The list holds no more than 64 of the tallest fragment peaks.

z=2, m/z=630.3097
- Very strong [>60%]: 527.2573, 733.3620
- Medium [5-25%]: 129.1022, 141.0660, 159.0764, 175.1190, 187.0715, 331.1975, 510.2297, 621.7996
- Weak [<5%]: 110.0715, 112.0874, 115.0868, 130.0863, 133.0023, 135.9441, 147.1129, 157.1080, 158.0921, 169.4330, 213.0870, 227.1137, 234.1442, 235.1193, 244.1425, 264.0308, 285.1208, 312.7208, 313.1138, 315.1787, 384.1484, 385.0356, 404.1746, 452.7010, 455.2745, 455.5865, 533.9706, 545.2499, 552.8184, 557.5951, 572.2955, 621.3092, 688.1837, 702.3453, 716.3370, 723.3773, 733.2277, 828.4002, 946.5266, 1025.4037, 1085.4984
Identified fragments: {"175.12": "y(1)+ +R", "733.36": "y(6)+", "244.14": "b(2)+ +RS", "315.18": "b(3)+ +A", "527.26": "b(5)+ +PD", "828.40": "b(8)+ +PGF", "1085.50": "b(10)+ +QE", "157.11": "y(1)-H2O+", "158.09": "y(1)-NH3+", "716.34": "y(6)-NH3+", "227.11": "b(2)-NH3+", "510.23": "b(5)-NH3+", "621.31": "parent-H2O++", "621.80": "parent-NH3++", "141.07": "internal SA-H2O", "159.08": "internal SA", "213.09": "internal PD", "112.09": "immonium R-NH3"}
First choice: RSAPDPGFQER, 99%
Molecular formula: C53H82N18O18
Monoisotopic mass: 1258.6054 Da
Precursor mass error: -0.5 ppm
Bonds covered: 5 of 10
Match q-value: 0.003
Protein: Dipeptidyl peptidase 2 (DPP7, A0A5F7ZIN4)
Protein's organism: Macaca mulatta
Precursor neutral mass: 1258.605 Da
Residues whose order the peaks leave open: R1-S2, P4-D5, P6-F8, Q9-E10

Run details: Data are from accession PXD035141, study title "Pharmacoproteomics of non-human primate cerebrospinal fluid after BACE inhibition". The sample derives from Macaca mulatta. Sample details: material: cerebrospinal fluid. The digesting enzyme was trypsin. MS instrument: Q Exactive | fragmentation: HCD.